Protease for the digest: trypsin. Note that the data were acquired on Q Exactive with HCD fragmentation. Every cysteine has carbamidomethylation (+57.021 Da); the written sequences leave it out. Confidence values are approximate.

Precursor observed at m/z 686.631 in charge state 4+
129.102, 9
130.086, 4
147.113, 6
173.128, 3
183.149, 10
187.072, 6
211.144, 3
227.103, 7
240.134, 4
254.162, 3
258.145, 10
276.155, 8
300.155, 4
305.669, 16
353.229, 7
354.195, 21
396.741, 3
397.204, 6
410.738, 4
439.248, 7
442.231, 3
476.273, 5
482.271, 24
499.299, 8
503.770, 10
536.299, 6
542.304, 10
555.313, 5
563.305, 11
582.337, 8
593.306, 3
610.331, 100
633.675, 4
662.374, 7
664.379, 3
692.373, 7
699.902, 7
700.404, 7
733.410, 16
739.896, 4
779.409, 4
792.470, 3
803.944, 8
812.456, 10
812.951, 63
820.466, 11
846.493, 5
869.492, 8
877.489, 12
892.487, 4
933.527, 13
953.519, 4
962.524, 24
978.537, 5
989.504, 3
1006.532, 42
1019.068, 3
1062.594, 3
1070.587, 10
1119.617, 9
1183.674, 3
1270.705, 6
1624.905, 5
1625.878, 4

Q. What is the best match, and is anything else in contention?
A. RPVEQPLGEIPEKSLHSIAVSSIQ[+0.9840]K, 99%

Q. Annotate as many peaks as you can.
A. y_1 (147.113), y_2 (276.155), y_4 (476.273), y_5 (563.305), y_6 (662.374), y_7 (733.410), y_8 (846.493), y_9 (933.527), y_10 (1070.587), y_11 (1183.674), y_12 (1270.705), y_13²⁺ (699.902), y_15 (1624.905), y_15²⁺ (812.951), y_15³⁺ (542.304), y_16²⁺ (869.492), y_18²⁺ (962.524), y_19²⁺ (1019.068), b_2 (254.162), b_3 (353.229), b_4 (482.271), b_5 (610.331), b_5²⁺ (305.669), b_6²⁺ (354.195), b_7 (820.466), b_7²⁺ (410.738), b_8 (877.489), b_8²⁺ (439.248), b_9 (1006.532), b_9²⁺ (503.770), b_10 (1119.617), y_1-H2O (129.102), y_1-NH3 (130.086), y_2-H2O (258.145), y_15-H2O²⁺ (803.944), y_18-H2O²⁺ (953.519), b_5-NH3 (593.306), b_9-NH3 (989.504), a_5 (582.337), a_7 (792.470), a_9 (978.537), PL-CO internal (183.149), GE internal (187.072), PL internal (211.144), PE internal (227.103), LGE internal (300.155), PEKS internal (442.231), PEKSL internal (555.313), PEKSLH internal (692.373), y_13²⁺ iso1 (700.404)

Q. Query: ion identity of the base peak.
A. m/z 610.331 represents b_5, namely the first 5 residues (RPVEQ), charge 1+.

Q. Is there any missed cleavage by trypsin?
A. 1 altogether: after K13.